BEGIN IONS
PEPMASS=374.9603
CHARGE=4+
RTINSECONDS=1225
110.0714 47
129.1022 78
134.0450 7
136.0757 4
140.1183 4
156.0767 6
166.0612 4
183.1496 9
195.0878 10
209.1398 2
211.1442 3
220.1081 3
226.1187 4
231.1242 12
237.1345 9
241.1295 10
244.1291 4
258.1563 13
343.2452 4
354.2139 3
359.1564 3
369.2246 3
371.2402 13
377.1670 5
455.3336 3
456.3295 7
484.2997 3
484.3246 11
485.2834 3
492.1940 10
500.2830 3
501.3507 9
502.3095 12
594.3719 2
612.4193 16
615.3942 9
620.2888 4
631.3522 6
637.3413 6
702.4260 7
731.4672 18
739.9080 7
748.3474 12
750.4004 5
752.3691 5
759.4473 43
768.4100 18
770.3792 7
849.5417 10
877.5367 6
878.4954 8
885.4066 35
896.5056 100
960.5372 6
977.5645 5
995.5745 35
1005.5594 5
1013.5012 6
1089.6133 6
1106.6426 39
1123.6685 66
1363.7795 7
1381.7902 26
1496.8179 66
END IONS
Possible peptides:
1. TRILKHGAKDKDD (prob. 99%)
Molecular formula: C63H109N21O21 | Calculated monoisotopic mass: 1495.8107 Da | Matched intensity: 34% | Residues the ladder does not order: T1-R2, G7-A8, K11-D12
Peak assignments:
134.0450,y1 +D
377.1670,y3 +KD
492.1940,y4 +D
620.2888,y5 +K
748.3474,y7 +GA
885.4066,y8 +H
1013.5012,y9 +K
258.1563,b2 +TR
371.2402,b3 +I
484.3246,b4 +L
612.4193,b5 +K
877.5367,b8 +HGA
1363.7795,b12
359.1564,y3-H2O
241.1295,b2-NH3
354.2139,b3-NH3
731.4672,b6-H2O
343.2452,a3
456.3295,a4
849.5417,a8
1496.8179,precursor
110.0714,imm. H

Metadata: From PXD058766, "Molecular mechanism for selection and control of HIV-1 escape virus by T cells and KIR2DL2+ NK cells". Species in the dataset: Homo sapiens and Human immunodeficiency virus 1. The sample: strain: CD4.221-C*12:02; material: B lymphoblastoid cells; treatment: HIV-1 NL4-3 PolV472A infection; genotype: virus Pol V472A mutant; time: 3 days post infection; extract: HLA class I peptides (W6/32 immunoprecipitation); fraction: even fraction pool. Prep note: protease digestion skipped. Which instrument? Q Exactive HF.